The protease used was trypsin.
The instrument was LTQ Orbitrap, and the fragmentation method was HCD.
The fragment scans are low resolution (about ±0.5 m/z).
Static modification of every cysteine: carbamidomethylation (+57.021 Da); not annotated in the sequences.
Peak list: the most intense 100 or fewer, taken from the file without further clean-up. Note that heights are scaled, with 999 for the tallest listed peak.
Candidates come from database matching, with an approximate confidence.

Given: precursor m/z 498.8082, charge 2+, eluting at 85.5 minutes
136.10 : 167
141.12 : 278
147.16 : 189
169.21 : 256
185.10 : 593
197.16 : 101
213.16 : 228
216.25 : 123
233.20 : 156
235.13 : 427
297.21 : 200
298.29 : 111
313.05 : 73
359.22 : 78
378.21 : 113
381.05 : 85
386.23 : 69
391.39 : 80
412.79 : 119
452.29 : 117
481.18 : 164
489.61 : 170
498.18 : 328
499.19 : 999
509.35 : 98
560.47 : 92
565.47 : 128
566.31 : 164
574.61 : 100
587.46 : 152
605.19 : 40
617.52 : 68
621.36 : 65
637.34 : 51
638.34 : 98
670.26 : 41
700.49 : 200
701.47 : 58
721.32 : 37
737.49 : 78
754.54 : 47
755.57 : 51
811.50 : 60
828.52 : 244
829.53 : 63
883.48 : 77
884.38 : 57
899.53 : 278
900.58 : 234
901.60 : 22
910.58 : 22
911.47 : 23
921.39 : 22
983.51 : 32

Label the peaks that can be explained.
y1 at 147.16 | y3 at 359.22 | y5 at 587.46 | y6 at 700.49 | y7 at 828.52 | y8 at 899.53 | b2 at 169.21 | b3 at 297.21 | b5 at 509.35 | b6 at 638.34 | b7 at 737.49 | y7-NH3 at 811.50 | b6-NH3 at 621.36 | a2 at 141.12 | y6+i at 701.47 | y7+i at 829.53

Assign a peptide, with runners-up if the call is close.
PAQIVEVLK
How sure: very high
Alternatives: none found

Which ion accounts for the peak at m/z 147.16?
Ion y1 is the peak at m/z 147.16: the last residue (K), charge 1+.

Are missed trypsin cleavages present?
Missed cleavages: none.